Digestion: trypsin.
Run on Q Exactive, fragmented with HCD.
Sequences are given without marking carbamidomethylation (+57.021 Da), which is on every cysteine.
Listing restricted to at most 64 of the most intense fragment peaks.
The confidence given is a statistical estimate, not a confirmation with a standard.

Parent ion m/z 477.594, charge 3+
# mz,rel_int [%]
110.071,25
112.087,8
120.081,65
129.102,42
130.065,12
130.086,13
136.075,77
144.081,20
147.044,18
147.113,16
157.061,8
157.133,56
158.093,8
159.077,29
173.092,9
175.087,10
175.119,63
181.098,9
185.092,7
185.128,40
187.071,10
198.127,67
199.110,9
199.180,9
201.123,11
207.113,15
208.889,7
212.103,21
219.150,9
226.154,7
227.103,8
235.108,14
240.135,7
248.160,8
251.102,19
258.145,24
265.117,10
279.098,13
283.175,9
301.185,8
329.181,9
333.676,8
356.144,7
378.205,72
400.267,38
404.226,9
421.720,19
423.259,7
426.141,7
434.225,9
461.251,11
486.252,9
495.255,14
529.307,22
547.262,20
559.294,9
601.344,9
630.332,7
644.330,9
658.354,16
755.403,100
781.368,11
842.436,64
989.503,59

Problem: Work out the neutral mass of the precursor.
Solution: 1429.760 Da, found by subtracting 1.00728 from the m/z and multiplying the difference by 3.

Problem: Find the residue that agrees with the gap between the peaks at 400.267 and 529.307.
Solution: Subtraction gives 129.040, which matches the residue mass of glutamate (E) (129.043).

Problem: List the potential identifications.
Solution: IATGVFSPEEPKR - 99%

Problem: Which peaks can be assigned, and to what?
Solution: y6 at 755.403; y6^2 at 378.205; imm(F) at 120.081; y7 at 842.436; y1 at 175.119; y8 at 989.503; a2 at 157.133; b2 at 185.128; y3 at 400.267; int. TG at 159.077; int. TGV at 258.145; y4 at 529.307; y7^2 at 421.720; y5 at 658.354; int. FS-28 at 207.113; int. FS at 235.108; y8^2 at 495.255; int. AT at 173.092; int. ATGV at 329.181; y8-18^2 at 486.252; int. PE at 227.103; y1-17 at 158.093; imm(R-17) at 112.087; int. PK at 226.154; int. TGV-18 at 240.135; int. SP at 185.092; int. PEE at 356.144

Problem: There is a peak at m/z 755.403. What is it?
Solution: The peak at m/z 755.403 is assigned to y6, which represents the last 6 residues (PEEPKR), charge 1+.